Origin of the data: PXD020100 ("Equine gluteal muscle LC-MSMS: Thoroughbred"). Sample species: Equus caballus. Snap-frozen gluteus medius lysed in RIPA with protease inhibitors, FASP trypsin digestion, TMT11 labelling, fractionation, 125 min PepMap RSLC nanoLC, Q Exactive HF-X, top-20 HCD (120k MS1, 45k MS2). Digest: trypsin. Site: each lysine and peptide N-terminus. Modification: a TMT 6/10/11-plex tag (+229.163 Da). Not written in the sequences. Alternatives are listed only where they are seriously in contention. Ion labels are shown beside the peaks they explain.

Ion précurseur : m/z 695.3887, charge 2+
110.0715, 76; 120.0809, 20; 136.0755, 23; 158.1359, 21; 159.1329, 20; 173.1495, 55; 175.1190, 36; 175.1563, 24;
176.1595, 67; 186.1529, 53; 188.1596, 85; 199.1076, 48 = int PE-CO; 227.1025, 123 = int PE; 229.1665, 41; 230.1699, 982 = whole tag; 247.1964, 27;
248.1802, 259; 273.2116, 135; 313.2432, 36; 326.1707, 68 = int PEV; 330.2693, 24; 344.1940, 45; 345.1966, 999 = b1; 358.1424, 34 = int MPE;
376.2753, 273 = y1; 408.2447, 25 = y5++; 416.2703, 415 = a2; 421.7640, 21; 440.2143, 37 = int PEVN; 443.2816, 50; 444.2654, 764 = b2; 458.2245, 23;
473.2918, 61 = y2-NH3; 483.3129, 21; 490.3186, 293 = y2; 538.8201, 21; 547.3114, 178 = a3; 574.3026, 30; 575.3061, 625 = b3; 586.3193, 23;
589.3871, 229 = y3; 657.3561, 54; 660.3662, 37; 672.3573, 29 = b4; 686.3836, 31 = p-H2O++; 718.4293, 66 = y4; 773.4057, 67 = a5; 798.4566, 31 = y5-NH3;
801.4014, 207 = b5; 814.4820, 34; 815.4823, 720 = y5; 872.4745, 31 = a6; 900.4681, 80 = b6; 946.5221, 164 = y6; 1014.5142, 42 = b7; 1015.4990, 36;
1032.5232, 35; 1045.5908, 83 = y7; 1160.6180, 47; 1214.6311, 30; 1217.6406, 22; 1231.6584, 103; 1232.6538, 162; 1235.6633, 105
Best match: DVMPEVNK
Estimated confidence: confident, 99%
Competing matches: -
Cleavages seen: 7 of 7 | Source protein: Glucose-6-phosphate isomerase (GPI, A0A9L0SXU9) | Position in protein: 205-212 | Order not fixed by the main ion series: none